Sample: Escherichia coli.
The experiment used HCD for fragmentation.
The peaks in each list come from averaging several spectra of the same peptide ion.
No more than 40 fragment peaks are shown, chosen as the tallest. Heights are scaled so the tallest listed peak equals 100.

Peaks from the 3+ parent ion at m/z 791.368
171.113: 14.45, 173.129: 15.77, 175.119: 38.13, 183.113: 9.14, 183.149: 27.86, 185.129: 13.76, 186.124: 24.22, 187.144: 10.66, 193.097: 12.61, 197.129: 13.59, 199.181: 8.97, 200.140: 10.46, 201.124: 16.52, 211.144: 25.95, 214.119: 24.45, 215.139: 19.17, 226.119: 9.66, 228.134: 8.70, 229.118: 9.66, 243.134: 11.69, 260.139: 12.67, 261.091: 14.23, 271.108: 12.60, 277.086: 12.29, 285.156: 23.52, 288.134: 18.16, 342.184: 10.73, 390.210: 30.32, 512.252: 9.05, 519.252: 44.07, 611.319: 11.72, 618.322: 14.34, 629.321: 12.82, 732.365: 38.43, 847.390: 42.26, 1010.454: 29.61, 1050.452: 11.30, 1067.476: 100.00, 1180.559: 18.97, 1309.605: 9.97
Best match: WTPIMSTVM(+15.99)EIGYDNVESQR
Match confidence: likely, 75%
Other contenders: WTPIM(+15.99)STVMEIGYDNVESQR (long shot, 25%)
The doubt is over which residue is modified.
Protein's organism: Escherichia coli
Fragment ions (first sequence):
171.113  int IG
173.129  int TV-CO
175.119  y1
183.113  int TV-H2O
183.149  int PI-CO
186.124  int NV-CO
201.124  int TV
211.144  int PI
214.119  int NV
215.139  int EI-CO
229.118  int VE
243.134  int EI
277.086  int M(+15.99)E
288.134  b2
342.184  int PIM
390.210  y3
519.252  y4
618.322  y5
732.365  y6
847.390  y7
1010.454  y8
1050.452  y9-NH3
1067.476  y9
1180.559  y10
1309.605  y11